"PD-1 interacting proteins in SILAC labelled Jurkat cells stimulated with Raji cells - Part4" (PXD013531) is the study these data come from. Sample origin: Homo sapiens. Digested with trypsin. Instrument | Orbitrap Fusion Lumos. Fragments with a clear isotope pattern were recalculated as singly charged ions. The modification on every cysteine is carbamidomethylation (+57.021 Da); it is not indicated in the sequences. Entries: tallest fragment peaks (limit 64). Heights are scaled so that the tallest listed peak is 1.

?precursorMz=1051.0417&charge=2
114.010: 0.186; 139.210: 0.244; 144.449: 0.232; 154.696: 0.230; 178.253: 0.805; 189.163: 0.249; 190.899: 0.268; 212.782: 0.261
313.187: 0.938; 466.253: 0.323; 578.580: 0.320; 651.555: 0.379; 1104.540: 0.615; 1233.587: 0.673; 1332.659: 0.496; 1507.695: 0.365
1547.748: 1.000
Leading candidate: LQALQSQVEFLEQSMVDK[Label:13C(6)15N(2)]
Match confidence: good, 90%
Also possible: none found
Backbone bonds with an ion: 5 of 17
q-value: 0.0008
Protein's organism: Homo sapiens
Neutral mass: 2100.069 Da
Order not shown by the fragments: L1-A3, L4-Q5, S6-Q7, F10-K18
Fragment annotation: 1104.540 y9, 1233.587 y10, 1332.659 y11, 1547.748 y13, 313.187 b3